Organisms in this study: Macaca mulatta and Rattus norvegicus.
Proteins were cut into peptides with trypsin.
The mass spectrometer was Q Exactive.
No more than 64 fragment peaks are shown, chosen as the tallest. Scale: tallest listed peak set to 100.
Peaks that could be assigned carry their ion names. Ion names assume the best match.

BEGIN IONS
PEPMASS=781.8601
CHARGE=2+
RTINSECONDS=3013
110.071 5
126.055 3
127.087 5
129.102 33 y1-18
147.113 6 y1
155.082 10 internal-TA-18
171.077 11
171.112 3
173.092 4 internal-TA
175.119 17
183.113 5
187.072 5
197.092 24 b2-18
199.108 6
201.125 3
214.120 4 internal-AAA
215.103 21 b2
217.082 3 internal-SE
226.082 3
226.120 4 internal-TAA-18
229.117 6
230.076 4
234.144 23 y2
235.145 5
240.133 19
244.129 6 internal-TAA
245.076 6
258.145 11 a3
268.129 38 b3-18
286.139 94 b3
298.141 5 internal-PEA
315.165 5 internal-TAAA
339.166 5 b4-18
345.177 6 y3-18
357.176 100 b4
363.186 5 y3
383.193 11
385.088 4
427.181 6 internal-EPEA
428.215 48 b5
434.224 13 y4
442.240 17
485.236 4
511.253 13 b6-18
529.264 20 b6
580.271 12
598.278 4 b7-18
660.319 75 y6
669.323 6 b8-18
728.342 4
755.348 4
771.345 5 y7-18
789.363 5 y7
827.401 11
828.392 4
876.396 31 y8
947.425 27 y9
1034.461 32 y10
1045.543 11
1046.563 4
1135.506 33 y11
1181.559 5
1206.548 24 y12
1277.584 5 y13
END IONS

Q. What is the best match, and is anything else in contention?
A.
- (ac)-ATAAATSASEPEAESK, near certain, 99%